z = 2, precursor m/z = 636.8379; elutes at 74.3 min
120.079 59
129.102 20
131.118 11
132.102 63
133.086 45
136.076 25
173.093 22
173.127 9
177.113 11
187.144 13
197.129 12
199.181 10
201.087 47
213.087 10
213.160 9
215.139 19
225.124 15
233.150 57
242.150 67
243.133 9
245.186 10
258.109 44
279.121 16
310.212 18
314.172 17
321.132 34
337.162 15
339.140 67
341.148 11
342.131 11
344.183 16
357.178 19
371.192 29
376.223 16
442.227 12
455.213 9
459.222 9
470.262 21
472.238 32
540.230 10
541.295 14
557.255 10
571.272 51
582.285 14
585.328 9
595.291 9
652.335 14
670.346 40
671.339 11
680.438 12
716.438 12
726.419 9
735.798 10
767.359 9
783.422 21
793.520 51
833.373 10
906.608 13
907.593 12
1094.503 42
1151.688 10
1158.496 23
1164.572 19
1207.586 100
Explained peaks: 132.102: y1 +L; 233.150: y2 +T; 201.087: b2 +AE; 314.172: b3 +I; 442.227: b4 +Q; 571.272: b5 +E; 670.346: b6 +V; 783.422: b7 +L; 215.139: y2-18; 344.183: y3-18; 472.238: y4-18; 585.328: y5-18; 652.335: b6-18; 173.093: a2; 357.178: int(QEV); 371.192: int(EIQ); 470.262: int(IQEV)
ID: AEIQEVLQETL - 99%
Modifications: none | Monoisotopic mass: 1271.6609 Da | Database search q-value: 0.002 | Protein: Paraneoplastic antigen Ma2 (PNMA2, Q9UL42) | Protein's organism: Homo sapiens

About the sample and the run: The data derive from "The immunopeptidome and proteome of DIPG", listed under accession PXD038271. Taxon: Homo sapiens. Experimental condition: strain: SU-DIPG35; material: cultured cells; health: diffuse intrinsic pontine glioma; medium: tumor stem medium; extract: HLA-A2 peptide pull-down (BB7.2); method: Q Exactive Plus, nanoLC-MS/MS DDA. The samples were not digested with a protease.